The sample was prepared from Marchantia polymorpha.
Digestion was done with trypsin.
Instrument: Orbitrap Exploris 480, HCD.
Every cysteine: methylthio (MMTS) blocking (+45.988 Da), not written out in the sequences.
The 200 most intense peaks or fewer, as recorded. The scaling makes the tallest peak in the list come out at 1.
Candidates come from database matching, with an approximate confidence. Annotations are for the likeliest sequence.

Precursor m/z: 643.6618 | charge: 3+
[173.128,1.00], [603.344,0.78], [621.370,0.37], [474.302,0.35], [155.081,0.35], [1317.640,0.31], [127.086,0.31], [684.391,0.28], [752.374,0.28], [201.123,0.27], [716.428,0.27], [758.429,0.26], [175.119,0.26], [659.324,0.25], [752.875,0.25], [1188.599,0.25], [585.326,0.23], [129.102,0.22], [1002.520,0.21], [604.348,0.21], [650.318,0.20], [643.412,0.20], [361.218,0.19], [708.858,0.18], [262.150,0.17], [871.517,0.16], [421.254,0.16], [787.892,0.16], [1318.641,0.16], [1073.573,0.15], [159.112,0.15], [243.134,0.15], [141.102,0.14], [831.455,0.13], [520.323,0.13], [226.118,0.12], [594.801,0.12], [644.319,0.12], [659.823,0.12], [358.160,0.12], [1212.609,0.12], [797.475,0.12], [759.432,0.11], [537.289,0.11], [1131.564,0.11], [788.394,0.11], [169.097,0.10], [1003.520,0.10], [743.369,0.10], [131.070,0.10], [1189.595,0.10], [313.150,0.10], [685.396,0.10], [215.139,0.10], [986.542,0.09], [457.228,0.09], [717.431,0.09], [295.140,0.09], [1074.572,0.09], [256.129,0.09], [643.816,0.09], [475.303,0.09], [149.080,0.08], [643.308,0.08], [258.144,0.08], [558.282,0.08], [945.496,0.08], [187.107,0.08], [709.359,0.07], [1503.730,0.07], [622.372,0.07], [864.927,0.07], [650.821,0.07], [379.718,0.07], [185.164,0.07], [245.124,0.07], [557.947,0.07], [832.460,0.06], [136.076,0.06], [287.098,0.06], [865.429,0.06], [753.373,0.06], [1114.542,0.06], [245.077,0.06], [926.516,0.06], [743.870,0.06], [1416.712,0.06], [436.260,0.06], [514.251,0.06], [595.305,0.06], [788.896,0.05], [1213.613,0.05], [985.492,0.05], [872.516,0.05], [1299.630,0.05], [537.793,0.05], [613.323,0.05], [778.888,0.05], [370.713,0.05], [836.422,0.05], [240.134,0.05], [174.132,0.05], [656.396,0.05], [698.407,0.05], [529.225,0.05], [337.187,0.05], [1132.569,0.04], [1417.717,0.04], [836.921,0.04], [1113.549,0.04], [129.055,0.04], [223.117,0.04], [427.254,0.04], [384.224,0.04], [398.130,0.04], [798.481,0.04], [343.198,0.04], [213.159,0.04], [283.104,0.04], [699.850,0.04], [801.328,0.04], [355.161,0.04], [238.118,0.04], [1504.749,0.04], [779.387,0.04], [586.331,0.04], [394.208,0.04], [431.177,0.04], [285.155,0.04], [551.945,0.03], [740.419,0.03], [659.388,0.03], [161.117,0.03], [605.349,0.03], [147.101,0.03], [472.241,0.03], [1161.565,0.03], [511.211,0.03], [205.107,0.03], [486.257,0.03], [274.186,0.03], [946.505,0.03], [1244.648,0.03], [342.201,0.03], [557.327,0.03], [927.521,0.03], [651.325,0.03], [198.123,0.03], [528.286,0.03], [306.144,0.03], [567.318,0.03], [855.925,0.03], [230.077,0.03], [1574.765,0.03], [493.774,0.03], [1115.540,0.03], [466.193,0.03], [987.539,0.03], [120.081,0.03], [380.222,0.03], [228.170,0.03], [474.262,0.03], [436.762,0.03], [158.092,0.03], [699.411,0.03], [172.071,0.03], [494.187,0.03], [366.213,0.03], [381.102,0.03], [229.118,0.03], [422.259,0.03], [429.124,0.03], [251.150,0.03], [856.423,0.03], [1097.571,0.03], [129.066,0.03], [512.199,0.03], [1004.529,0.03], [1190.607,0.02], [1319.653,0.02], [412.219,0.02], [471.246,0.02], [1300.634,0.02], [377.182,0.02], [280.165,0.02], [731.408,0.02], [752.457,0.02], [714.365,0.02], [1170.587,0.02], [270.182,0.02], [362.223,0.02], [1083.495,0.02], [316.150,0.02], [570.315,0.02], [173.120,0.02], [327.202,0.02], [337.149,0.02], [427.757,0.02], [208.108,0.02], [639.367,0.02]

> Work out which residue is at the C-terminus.
R (arginine).

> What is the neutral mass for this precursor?
First m/z − 1.00728, then × 3: 1927.964 Da.

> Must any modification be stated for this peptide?
No reportable modification.

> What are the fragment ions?
y1 +R (175.119), y2 +V (274.186), y3 +F (421.254), y4 +V (520.323), y5 +T (621.370), y6 +H (758.429), y6²⁺ (379.718), y7 +L (871.517), y7²⁺ (436.260), y8 +D (986.542), y8²⁺ (493.774), y9 +S (1073.573), y9²⁺ (537.289), y10 +D (1188.599), y10²⁺ (594.801), y11 +E (1317.640), y11²⁺ (659.324), y12 +V (1416.712), y12²⁺ (708.858), y13 +S (1503.730), y13²⁺ (752.374), y14 +A (1574.765), y14²⁺ (787.892), y15²⁺ +P (836.422), y15³⁺ (557.947), y16²⁺ +G (864.927), b2 +SL (201.123), b3 +G (258.144), y1-NH3 (158.092), y6-H2O (740.419), y6-H2O²⁺ (370.713), y7-H2O²⁺ (427.254), y9-H2O²⁺ (528.286), y10-H2O (1170.587), y11-H2O (1299.630), y11-H2O²⁺ (650.318), y12-H2O²⁺ (699.850), y13-H2O²⁺ (743.369), y14-H2O²⁺ (778.888), y16-H2O²⁺ (855.925), b3-H2O (240.134), b4-H2O (337.187), a2 (173.128), GP-CO internal (127.086), PA-CO internal (141.102), GP internal (155.081), SV-CO internal (159.112), PA internal (169.097), SV internal (187.107), GPA internal (226.118), VE internal (229.118), PAS-H2O internal (238.118), ED internal (245.077), LH internal (251.150), PAS internal (256.129), GPAS internal (313.150), SVE internal (316.150), SVED internal (431.177), immonium F (120.081), a2 13C (174.132), y6²⁺ 13C (380.222), y3 13C (422.259), y7-H2O²⁺ 13C (427.757), y7²⁺ 13C (436.762), y9²⁺ 13C (537.793), y15³⁺ 13C (558.282), y10²⁺ 13C (595.305), y5 13C (622.372), y11-H2O²⁺ 13C (650.821), y11-H2O²⁺ 13C2 (651.325), y11²⁺ 13C (659.823), y12²⁺ 13C (709.359), y13-H2O²⁺ 13C (743.870), y13²⁺ 13C (752.875), y13²⁺ 13C2 (753.373), y6 13C (759.432), y14-H2O²⁺ 13C (779.387), y14²⁺ 13C (788.394), y14²⁺ 13C2 (788.896), y15²⁺ 13C (836.921), y16-H2O²⁺ 13C (856.423), y16²⁺ 13C (865.429), y7 13C (872.516), y8 13C (987.539), y9 13C (1074.572), y10 13C (1189.595), y10 13C2 (1190.607), y11-H2O 13C (1300.634), y11 13C (1318.641), y11 13C2 (1319.653), y12 13C (1417.717)

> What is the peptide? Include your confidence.
* SLGPASVEDSDLHTVFVR (near certain, 99%)
Another precursor seems to contribute: VKDELVLEGNDIELVSR, charge 3, m/z 643.35; its peaks: b2 (228.170), y2 (262.150), b3 (343.198), y3 (361.218), b4 (472.241), y4 (474.302), b5 (585.326), y5 (603.344), b6 (684.391), y6 (716.428), b7 (797.475), y7 (831.455), b8 (926.516), y8 (945.496), y9 (1002.520), y10 (1131.564), b11 (1212.609), y11 (1244.648)